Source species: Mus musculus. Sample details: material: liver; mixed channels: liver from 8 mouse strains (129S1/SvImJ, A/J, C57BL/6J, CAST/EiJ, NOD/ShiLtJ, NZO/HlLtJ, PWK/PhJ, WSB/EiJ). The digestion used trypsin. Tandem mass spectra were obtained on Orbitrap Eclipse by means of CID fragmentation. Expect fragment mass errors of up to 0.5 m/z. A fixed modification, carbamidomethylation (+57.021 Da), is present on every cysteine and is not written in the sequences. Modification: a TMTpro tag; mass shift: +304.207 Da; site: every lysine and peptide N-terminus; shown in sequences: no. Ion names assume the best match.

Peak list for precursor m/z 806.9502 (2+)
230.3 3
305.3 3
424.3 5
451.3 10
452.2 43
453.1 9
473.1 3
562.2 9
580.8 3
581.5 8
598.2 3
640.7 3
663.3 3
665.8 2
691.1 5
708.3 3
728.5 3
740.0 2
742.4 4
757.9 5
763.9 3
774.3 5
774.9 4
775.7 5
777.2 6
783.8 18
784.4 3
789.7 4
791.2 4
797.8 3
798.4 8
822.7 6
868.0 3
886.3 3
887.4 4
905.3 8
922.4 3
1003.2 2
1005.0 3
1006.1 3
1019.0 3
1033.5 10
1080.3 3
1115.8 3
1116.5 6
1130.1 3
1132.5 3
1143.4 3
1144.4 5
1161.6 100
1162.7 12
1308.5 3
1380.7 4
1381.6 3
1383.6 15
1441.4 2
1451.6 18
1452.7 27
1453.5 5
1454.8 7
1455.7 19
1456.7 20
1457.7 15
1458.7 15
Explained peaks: y1 (451.3), y3 (708.3), y7 (1161.6), y7(2+) (581.5), b1 (452.2), b3 (663.3), b5 (905.3), b6 (1033.5), y2-18 (562.2), b4-17 (774.3), b5-18 (887.4), a1 (424.3), b1 M+1 (453.1)
Possible sequences:
1. FPNQNQT(fo)K [90%]
Modifications: formylation on T7
Calculated monoisotopic mass: 1611.8866 Da
Error: -0.5 ppm
Bonds covered: 5 of 7
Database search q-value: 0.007
Protein: Cytochrome c oxidase subunit 6B1 (Cox6b1, P56391)
Position in protein: 21-28
Protein's organism: Mus musculus
Precursor neutral mass: 1611.886 Da
Order not fixed by the main ion series: P2-N3, Q4-N5